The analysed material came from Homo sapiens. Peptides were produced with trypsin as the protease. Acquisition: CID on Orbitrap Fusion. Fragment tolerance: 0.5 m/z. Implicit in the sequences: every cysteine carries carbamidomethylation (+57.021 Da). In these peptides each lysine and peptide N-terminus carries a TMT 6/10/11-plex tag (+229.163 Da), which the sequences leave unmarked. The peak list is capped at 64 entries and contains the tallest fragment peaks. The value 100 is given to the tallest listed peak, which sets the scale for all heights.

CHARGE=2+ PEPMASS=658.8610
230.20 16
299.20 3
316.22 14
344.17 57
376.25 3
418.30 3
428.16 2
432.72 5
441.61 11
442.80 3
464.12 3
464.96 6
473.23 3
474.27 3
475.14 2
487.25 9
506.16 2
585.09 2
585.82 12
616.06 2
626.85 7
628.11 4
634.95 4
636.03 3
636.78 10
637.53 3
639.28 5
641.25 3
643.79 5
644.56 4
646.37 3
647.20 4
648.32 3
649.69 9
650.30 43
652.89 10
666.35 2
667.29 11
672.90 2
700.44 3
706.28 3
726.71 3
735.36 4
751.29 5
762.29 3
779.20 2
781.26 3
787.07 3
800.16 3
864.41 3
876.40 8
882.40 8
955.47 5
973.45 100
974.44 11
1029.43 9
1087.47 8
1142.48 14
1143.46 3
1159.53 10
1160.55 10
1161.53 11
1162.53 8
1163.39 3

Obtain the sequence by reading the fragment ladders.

From precursor m/z 658.8610 and charge 2+, the neutral mass comes to 1315.707 Da.

The y-ion series, read from the C-terminus, with a start of 19.018 (water plus a proton):
y 650.30: +631.28 = residues left unassigned
y 876.40: +226.10 = a gap (could be E + P, or L/I + L/I, in either order)
y 973.45: +97.05 = P
Delta (MH+ - last y): 343.26 = N with the terminal +229.16

b ions in order from the N-terminus, measured from a proton (1.007):
b1 344.17: +343.16 = N with the terminal +229.16
b 667.29: +323.12 = a gap (could be C(+57.02) + Y, or H + W, in either order)
b 781.26: +113.97 = N
b 882.40: +101.14 = T
b 1029.43: +147.03 = F
b 1142.48: +113.05 = L/I
What is left from the last b ion to MH+ less water: 156.22 = R

Result: NP(226.10 Da)NTFLR, incomplete where a mass is shown. I and L are not distinguished.

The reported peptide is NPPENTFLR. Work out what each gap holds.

226.10: PE, 226.095 by calculation
Total: 1315.709 Da calculated, 1315.707 Da from the precursor.

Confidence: very high, 99%
Identified fragments:
650.30	y5
876.40	y7
973.45	y8
487.25	y8++
344.17	b1
667.29	b4
781.26	b5
882.40	b6
1029.43	b7
1142.48	b8
762.29	y6-NH3
955.47	y8-H2O
864.41	b6-H2O
316.22	a1
639.28	a4
649.69	precursor-H2O++
974.44	y8 isotope
1143.46	b8 isotope